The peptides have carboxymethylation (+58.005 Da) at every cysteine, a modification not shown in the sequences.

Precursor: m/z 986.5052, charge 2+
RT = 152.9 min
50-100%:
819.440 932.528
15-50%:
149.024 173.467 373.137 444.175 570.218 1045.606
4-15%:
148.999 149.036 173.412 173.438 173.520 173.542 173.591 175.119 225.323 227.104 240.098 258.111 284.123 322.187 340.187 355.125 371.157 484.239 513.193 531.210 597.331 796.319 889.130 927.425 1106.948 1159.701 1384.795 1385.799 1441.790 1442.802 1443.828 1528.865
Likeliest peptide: [+27.9949]-TQDASGPELILPASIEFR
Probability correct: 85%
Also possible: none of these - 15%
PTMs: formylation on the N-terminus | Calculated monoisotopic mass: 1970.9949 Da | Share of listed intensity explained: 66% | Backbone bonds with an ion: 10 of 17 | Species: Homo sapiens | Observed mass: 1970.996 Da | Order taken from the database: T1-Q2, P7-L9, P12-E16
Fragment annotation: 175.119 y1; 322.187 y2; 819.440 y7; 932.528 y8; 1045.606 y9; 1384.795 y12; 1441.790 y13; 1528.865 y14; 258.111 b2; 373.137 b3; 444.175 b4; 531.210 b5; 927.425 b9; 240.098 b2-H2O; 355.125 b3-H2O; 513.193 b5-H2O; 570.218 b6-H2O; 796.319 b8-H2O; 227.104 internal PE; 340.187 internal PEL; 371.157 internal SGPE; 1385.799 y12 iso1

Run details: Taxon: Homo sapiens. Sample conditions: material: immortalized podocytes, streptavidin pulldown; treatment: BioID bait Rac1; genotype: nucleotide-free mutant. The sample was digested using trypsin. Acquisition instrument: Orbitrap Fusion.